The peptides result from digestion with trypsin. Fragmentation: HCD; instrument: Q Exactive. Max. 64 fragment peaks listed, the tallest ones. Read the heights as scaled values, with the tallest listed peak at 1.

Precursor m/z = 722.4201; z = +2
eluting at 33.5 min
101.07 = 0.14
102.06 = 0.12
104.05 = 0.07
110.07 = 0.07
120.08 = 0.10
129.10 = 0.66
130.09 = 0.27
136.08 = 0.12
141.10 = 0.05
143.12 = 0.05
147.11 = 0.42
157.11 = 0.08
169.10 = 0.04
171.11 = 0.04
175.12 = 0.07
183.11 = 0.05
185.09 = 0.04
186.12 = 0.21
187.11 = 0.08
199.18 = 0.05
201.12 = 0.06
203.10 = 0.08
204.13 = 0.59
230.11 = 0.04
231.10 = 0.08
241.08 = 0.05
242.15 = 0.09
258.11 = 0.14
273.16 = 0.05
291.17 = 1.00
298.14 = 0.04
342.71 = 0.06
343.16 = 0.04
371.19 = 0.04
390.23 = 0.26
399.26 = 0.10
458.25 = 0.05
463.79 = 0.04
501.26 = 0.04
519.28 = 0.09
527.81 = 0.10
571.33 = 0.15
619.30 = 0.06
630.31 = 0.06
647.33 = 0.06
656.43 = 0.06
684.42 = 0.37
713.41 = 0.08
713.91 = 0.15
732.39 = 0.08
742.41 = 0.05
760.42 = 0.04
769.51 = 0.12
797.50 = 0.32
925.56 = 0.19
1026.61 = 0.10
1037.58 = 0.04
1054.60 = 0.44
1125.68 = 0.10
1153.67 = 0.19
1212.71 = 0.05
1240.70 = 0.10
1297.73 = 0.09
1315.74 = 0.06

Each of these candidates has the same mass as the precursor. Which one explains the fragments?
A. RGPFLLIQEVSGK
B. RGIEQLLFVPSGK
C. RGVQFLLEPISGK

RGPFLLIQEVSGK, listed as A. Number of matched b and y ions: 19 for A, 6 for B and 6 for C.

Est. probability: 0.99
Ion assignments:
- 291.17: y3
- 129.10: y1-H2O
- 204.13: y2
- 1054.60: b9
- 147.11: y1
- 684.42: b6
- 797.50: b7
- 130.09: y1-NH3
- 390.23: y4
- 186.12: y2-H2O
- 925.56: b8
- 1153.67: b10
- 571.33: b5
- 713.91: precursor-NH3++
- 101.07: imm. Q
- 258.11: internal-QE
- 769.51: a7
- 102.06: imm. E
- 120.08: imm. F
- 527.81: b9++
- 1240.70: b11
- 1026.61: a9
- 399.26: b7++
- 1125.68: a10
- 1297.73: b12
- 519.28: y5
- 242.15: internal-IQ
- 187.11: y2-NH3
- 713.41: precursor-H2O++
- 342.71: b6++
- 647.33: y6
- 656.43: a6
- 630.31: y6-NH3
- 1212.71: y11-H2O
- 273.16: y3-H2O
- 742.41: y7-H2O
- 458.25: b4
- 760.42: y7
- 371.19: internal-IQE
- 501.26: y5-H2O
- 1037.58: b9-NH3
- 230.11: internal-QE-CO